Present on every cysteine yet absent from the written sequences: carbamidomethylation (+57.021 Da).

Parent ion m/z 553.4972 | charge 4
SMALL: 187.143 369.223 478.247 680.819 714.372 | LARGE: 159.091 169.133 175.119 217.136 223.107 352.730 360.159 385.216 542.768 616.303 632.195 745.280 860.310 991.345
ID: SYGNENWEFEADGLMHRR
Confidence in the match: 0.90
Also possible: none
Modified residues: none
Chemical formula: C95H135N29O31S
Error: -0.1 ppm
Protein match: Nuclear transport factor 2 family protein (PP_2950, Q88IP9)
Residues the ladder does not order: S1-W7, A11-D12, G13-R17
Explained peaks: 616.30: y10 2+, 385.22: y6 2+, 223.11: a2, 175.12: y1, 542.77: y9 2+, 159.09: W immonium, 680.82: y11 2+, 478.25: y8 2+

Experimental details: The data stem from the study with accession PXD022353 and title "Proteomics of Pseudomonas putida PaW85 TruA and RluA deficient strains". This sample is of Pseudomonas putida KT2440 origin. Experimental condition: strain: PaW85 (KT2440 isogenic); material: whole cells; genotype: truA deletion; medium: M9 glucose + casamino acids; time: mid-log phase. Protease: trypsin. Instrument used: LTQ Orbitrap XL.